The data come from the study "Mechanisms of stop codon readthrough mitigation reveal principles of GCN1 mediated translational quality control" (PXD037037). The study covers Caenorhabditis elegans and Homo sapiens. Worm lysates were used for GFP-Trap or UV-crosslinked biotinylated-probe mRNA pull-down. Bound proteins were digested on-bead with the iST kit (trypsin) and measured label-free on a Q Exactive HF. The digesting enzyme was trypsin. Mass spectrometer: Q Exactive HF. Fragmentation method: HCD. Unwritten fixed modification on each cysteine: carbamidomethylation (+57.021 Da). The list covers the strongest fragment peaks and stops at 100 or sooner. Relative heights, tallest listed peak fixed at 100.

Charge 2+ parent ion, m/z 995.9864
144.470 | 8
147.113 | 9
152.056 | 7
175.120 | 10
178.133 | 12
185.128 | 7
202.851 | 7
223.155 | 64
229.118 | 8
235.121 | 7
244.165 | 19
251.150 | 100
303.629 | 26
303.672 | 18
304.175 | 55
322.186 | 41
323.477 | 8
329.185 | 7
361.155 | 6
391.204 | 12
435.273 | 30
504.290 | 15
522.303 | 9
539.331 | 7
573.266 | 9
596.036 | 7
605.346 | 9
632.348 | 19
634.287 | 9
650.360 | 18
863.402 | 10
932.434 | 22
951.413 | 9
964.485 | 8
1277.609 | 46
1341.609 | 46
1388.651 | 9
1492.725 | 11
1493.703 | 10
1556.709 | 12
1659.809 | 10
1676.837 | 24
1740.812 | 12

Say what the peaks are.
y1 +K	147.113
y2 +P	244.165
y3 +M[Oxidation]	391.204
y5 +QD	634.287
y7 +TQ	863.402
y11	1341.609
y13 +SQ	1556.709
y15 +AL	1740.812
b2 +HL	251.150
b3 +A	322.186
b4 +L	435.273
b5 +S	522.303
b6 +Q	650.360
y11-CH4SO	1277.609
y15-CH4SO	1676.837
b3-H2O	304.175
b5-H2O	504.290
b6-H2O	632.348
b9-NH3	964.485
a2	223.155
internal LA	185.128

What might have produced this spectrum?
HLALSQPFSFTQQDM[Oxidation]PK [0.99]